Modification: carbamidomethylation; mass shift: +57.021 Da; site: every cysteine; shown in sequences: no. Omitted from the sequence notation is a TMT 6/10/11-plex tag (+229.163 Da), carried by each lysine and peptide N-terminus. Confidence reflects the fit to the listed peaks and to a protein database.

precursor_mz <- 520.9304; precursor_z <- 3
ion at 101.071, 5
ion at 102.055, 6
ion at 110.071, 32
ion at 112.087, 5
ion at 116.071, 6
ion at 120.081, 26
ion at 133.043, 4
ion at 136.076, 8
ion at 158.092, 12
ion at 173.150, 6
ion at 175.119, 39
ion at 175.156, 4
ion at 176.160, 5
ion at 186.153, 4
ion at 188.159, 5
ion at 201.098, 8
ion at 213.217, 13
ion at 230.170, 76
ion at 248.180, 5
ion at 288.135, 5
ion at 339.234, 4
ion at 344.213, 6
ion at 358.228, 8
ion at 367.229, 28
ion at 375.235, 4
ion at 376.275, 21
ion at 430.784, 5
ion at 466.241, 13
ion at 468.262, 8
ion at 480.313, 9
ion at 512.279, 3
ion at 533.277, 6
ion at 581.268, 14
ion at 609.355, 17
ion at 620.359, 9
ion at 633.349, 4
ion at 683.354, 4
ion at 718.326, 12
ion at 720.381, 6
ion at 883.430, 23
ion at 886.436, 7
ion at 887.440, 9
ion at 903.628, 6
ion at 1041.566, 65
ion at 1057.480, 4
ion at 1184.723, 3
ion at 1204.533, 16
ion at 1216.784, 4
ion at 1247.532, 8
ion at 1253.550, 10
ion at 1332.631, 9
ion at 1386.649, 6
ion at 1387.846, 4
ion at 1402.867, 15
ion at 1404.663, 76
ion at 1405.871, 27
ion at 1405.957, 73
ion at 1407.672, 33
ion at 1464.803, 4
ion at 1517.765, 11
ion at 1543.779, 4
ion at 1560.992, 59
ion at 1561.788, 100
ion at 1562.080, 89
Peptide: HLEFSHDQYR
Match probability: 0.99
Share of listed intensity explained: 27%
Bonds covered: 7 of 9
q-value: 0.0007
Protein: N-acetylneuraminate-9-phosphate synthase (NANS, Q9NR45)
Protein positions: 87-96
Protein's organism: Homo sapiens
Order not shown by the fragments: F4-S5, Q8-Y9
Matched peaks: whole tag 230.170; y(1) 175.119; H immonium 110.071; b(1) 367.229; F immonium 120.081; b(3) 609.355; y(4) 581.268; y(3) 466.241; y(5) 718.326; y(1)-NH3 158.092; b(2) 480.313; Y immonium 136.076; E immonium 102.055; R-NH3 immonium 112.087; Q immonium 101.071; a(1) 339.234

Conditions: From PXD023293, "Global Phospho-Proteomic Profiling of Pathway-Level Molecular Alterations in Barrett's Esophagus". Taxon: Homo sapiens. Sample details: material: esophageal biopsy; multiplexed: Barrett's esophagus, paired adjacent normal and non-Barrett's control biopsies. Proteolysis was carried out with trypsin. Note that the instrument was Q Exactive HF-X. These are deconvoluted peaks, so an ion of higher charge, the precursor included, can appear at its 1+ m/z.